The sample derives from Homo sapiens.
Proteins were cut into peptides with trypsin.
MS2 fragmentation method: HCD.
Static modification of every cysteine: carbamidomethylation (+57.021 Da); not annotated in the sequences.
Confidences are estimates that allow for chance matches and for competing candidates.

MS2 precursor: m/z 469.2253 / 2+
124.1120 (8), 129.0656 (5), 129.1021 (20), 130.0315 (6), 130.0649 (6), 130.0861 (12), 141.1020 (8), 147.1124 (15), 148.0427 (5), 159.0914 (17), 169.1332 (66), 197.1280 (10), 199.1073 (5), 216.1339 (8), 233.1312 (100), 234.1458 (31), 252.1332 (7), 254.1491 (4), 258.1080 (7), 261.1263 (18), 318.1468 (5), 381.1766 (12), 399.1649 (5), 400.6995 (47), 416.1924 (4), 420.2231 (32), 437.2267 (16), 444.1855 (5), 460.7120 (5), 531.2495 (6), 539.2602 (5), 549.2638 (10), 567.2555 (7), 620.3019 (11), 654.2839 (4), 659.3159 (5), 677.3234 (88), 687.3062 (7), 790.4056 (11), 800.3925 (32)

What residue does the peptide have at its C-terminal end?
K = lysine.

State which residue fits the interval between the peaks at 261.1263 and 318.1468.
A gap of 57.0205 fits glycine (G), residue mass 57.0215.

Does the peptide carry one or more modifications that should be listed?
Yes, namely oxidation on M1.

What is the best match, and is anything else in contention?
{"M[+15.9949]LGAEWSK": 0.99}

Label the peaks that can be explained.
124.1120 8 unassigned
129.0656 5 internal GA
129.1021 20 y1-H2O+
130.0315 6 unassigned
130.0649 6 unassigned
130.0861 12 y1-NH3+
141.1020 8 unassigned
147.1124 15 y1+
148.0427 5 unassigned
159.0914 17 immonium W
169.1332 66 unassigned
197.1280 10 b2-CH4SO+
199.1073 5 unassigned
216.1339 8 y2-H2O+
233.1312 100 a2+
234.1458 31 y2+
252.1332 7 unassigned
254.1491 4 b3-CH4SO+
258.1080 7 internal GAE
261.1263 18 b2+
318.1468 5 b3+
381.1766 12 unassigned
399.1649 5 unassigned
400.6995 47 unassigned
416.1924 4 unassigned
420.2231 32 y3+
437.2267 16 p-CH4SO++
444.1855 5 internal GAEW
460.7120 5 p-NH3++
531.2495 6 y4-H2O+
539.2602 5 unassigned
549.2638 10 y4+
567.2555 7 unassigned
620.3019 11 y5+
654.2839 4 unassigned
659.3159 5 y6-H2O+
677.3234 88 y6+
687.3062 7 unassigned
790.4056 11 y7+
800.3925 32 unassigned

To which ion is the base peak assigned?
m/z 233.1312 is due to a2+, that is, the first 2 residues (ML), charge 1+, minus CO.

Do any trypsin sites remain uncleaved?
It has none.

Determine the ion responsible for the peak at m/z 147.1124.
The signal at m/z 147.1124 corresponds to y1+, namely the last residue (K), charge 1+.